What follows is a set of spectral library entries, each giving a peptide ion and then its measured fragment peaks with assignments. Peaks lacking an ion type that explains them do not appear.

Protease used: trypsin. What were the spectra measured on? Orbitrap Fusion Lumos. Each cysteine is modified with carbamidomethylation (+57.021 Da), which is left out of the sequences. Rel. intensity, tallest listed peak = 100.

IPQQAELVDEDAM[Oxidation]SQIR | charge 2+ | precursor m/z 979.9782
101.070, 19 immonium Q;
175.118, 24 y1+;
183.149, 27 a2+;
211.144, 18 b2+;
311.134, 21 QAE-H2O internal;
321.189, 18 b3-H2O+;
329.145, 15 QAE internal;
339.203, 13 b3+;
354.178, 77 PQQ internal;
425.213, 36 PQQA internal;
467.260, 25 b4+;
538.296, 17 b5+;
554.257, 42 PQQAE internal;
639.343, 16 a6+;
650.326, 12 y5+;
657.370, 48 y6-CH4SO+;
667.339, 43 b6+;
721.371, 22 y6+;
836.391, 14 y7+;
901.431, 48 y8-CH4SO+;
914.920, 24 y16-NH3++;
965.435, 27 y8+;
1016.464, 100 y9-CH4SO+;
1080.467, 77 y9+;
1115.531, 63 y10-CH4SO+;
1179.528, 59 y10+;
1228.608, 49 y11-CH4SO+;
1292.602, 27 y11+;
1357.660, 47 y12-CH4SO+;
1421.662, 30 y12+;
1492.693, 18 y13+;
1556.753, 26 y14-CH4SO+
Conf.: confident